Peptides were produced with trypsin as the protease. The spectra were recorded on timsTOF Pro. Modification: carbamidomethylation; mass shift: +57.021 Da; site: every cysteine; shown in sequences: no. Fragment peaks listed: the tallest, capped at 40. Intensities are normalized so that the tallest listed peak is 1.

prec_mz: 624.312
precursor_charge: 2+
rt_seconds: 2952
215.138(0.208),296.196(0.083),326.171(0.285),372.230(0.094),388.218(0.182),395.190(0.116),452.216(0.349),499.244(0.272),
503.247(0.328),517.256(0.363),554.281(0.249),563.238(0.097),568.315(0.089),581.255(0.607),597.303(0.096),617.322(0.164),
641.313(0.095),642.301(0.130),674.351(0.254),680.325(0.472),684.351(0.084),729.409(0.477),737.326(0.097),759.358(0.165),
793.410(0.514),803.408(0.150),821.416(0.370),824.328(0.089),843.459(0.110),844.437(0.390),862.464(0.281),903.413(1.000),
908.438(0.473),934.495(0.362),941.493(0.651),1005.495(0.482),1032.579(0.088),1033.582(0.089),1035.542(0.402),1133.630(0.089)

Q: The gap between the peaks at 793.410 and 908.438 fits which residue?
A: It works out to 115.028, which fits aspartate (D) (residue mass 115.027).

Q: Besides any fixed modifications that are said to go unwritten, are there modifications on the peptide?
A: Yes. To be listed: oxidation on M10.

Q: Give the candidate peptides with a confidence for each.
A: ELPDLVESAM(ox)K - firm

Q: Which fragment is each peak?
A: 215.138 -> a2 | 326.171 -> int LPD | 388.218 -> y4-CH4SO | 452.216 -> y4 | 503.247 -> y9++ | 517.256 -> y5-CH4SO | 554.281 -> int PDLVE | 581.255 -> y5 | 641.313 -> int PDLVES | 680.325 -> y6 | 729.409 -> y7-CH4SO | 793.410 -> y7 | 844.437 -> y8-CH4SO | 908.438 -> y8 | 941.493 -> y9-CH4SO | 1005.495 -> y9

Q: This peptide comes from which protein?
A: Vitellogenin 3, phosvitinless (vtg3, A0A6P6KWK8, Carassius auratus), residues 43 to 53.